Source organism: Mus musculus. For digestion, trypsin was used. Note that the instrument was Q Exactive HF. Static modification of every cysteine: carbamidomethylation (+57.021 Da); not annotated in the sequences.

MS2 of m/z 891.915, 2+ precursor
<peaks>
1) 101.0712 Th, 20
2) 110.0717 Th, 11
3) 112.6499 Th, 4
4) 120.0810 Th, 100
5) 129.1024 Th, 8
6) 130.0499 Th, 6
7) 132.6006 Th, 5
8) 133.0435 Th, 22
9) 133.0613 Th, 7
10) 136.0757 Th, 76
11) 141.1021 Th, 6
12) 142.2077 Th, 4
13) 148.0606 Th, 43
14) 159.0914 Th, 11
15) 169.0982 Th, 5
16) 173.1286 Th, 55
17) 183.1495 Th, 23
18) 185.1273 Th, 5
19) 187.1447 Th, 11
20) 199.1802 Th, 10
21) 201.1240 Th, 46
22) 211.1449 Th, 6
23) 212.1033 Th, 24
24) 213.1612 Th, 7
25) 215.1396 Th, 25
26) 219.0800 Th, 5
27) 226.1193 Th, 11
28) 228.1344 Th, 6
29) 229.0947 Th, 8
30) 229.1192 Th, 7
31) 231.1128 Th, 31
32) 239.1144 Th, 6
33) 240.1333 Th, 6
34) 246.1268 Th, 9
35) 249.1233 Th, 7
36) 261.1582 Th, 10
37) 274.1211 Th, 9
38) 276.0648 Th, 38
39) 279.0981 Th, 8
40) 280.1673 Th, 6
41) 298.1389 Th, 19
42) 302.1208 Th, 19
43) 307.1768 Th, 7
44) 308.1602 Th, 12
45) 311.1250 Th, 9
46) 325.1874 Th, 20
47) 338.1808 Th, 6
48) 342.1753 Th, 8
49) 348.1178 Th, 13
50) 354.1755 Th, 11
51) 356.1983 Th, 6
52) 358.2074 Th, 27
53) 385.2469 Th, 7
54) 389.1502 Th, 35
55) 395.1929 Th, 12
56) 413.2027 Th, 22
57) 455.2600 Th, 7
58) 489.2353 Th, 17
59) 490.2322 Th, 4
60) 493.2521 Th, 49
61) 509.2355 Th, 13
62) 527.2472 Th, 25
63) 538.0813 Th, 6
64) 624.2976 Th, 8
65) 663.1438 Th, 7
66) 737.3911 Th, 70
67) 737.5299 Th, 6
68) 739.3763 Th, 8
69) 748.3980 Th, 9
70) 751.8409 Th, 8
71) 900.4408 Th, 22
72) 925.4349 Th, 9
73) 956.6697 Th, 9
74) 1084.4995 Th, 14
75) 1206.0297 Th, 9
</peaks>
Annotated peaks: y1 +E = 148.0606, b2 +NP = 212.1033, b3 +L = 325.1874, b5 +SD = 527.2472, b6 +P = 624.2976, b7 +L = 737.3911, b8 +Y = 900.4408, y1-H2O = 130.0499, y2-H2O = 229.1192, b3-H2O = 307.1768, b3-NH3 = 308.1602, b4-NH3 = 395.1929, b5-H2O = 509.2355, int(DCI) = 389.1502, int(PLSD) = 413.2027, int(DPLY) = 489.2353, F immonium = 120.0810, C(cam) immonium = 133.0435, Y immonium = 136.0757
First choice: NPLSDPLYDCIFTVE, 99%
Calculated monoisotopic mass: 1781.8182 Da
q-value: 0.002
From protein: Protein-glutamine gamma-glutamyltransferase 2 (Tgm2, P21981)
Location: 610-624
Organism: Mus musculus
Cleavage: one end was not made by the enzyme